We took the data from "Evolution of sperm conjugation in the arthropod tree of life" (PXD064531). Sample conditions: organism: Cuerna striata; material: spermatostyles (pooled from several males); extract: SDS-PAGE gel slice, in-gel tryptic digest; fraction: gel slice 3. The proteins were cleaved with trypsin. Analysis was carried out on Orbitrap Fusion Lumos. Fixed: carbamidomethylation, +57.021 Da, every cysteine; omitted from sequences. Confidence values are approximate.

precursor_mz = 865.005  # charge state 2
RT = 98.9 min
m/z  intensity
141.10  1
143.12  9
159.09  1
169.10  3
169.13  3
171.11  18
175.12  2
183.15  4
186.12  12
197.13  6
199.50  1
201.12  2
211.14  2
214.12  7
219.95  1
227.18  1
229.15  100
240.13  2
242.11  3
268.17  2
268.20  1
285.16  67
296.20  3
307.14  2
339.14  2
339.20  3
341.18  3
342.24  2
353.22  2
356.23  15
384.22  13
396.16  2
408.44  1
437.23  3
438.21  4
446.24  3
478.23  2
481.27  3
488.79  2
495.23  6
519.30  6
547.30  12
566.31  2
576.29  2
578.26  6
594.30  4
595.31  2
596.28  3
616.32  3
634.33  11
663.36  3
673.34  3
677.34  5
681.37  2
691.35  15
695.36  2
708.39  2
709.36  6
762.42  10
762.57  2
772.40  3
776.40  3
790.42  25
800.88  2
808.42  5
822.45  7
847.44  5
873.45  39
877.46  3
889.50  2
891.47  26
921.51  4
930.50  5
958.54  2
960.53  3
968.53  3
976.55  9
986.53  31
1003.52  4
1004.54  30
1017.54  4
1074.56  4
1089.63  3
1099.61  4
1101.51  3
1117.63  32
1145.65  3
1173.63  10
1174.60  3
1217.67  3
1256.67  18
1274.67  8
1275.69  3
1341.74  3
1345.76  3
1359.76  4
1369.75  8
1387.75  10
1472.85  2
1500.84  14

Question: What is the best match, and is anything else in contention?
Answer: AVNVPVVGGHSGVTIIPL
Probability: 99%

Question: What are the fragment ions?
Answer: y2 (229.15); y3 (342.24); y14 (1345.76); b2 (171.11); b3 (285.16); b4 (384.22); b5 (481.27); b10 (930.50); b11 (1017.54); b12 (1074.56); b13 (1173.63); b14 (1274.67); b15 (1387.75); b16 (1500.84); y2-H2O (211.14); b14-H2O (1256.67); b15-H2O (1369.75); a2 (143.12); a4 (356.23); a15 (1359.76); a16 (1472.85); VGG internal (214.12); VPV internal (296.20); GGHS internal (339.14); PVVG internal (353.22); PVVGGH internal (547.30)

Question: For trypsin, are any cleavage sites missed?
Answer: No, none.